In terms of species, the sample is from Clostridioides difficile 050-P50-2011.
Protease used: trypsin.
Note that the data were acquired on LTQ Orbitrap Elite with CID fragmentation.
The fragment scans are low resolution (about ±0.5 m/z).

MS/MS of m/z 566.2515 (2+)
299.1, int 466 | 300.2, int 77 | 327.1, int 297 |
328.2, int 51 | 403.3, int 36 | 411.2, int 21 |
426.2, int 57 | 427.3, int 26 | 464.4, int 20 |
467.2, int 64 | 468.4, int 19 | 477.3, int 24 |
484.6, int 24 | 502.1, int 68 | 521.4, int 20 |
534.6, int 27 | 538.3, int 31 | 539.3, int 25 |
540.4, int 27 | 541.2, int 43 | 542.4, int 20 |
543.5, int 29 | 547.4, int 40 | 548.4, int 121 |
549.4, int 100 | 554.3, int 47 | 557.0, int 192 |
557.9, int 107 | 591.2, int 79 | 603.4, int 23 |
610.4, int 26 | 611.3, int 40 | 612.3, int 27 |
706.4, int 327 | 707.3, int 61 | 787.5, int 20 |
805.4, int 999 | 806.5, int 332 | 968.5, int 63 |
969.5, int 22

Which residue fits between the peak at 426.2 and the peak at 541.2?
The spacing comes out at 115.0. That corresponds to aspartate (D), residue mass 115.0.

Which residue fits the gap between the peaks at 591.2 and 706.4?
The residue matching the gap of 115.2 is aspartate (D), residue mass 115.0.

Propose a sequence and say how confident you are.
YYVDNNTDK (prob. 99%)

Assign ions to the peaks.
299.1: a2, 327.1: b2, 403.3: y7^2+, 426.2: b3, 477.3: y4, 541.2: b4, 542.4: b4 iso1, 557.0: p-H2O^2+, 591.2: y5, 706.4: y6, 707.3: y6 iso1, 805.4: y7, 806.5: y7 iso1